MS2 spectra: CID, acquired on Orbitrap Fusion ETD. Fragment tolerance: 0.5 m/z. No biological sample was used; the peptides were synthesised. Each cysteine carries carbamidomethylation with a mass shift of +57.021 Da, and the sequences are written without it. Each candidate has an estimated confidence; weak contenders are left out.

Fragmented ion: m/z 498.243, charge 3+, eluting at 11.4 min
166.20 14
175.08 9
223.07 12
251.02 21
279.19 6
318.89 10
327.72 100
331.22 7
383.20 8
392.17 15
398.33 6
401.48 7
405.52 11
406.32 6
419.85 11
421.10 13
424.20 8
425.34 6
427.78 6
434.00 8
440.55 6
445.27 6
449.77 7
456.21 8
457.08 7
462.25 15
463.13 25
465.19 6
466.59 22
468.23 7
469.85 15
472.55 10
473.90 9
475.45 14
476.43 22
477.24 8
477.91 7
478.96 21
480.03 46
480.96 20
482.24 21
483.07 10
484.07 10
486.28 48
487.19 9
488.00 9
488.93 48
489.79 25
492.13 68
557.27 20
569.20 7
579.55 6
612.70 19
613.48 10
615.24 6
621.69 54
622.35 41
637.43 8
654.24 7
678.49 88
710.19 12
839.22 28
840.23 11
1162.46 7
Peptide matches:
* HLENSEEPPERR (secure)
Modifications: none
Formula: C61H97N21O23
Monoisotopic mass: 1491.7066 Da
Intensity explained: 44%
Backbone bonds with an ion: 7 of 11
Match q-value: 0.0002
Residues whose order the peaks leave open: E3-E6, P9-E10
Peak annotations: 175.08 y1, 331.22 y2, 166.20 y2^2, 279.19 y4^2, 654.24 y5, 327.72 y5^2, 392.17 y6^2, 621.69 y10^2, 678.49 y11^2, 251.02 b2, 710.19 b6, 839.22 b7, 1162.46 b10, 383.20 y6-H2O^2, 612.70 y10-H2O^2, 223.07 a2, 557.27 y4 or y9^2, 492.13 prec-H2O^3, 840.23 b7 M+1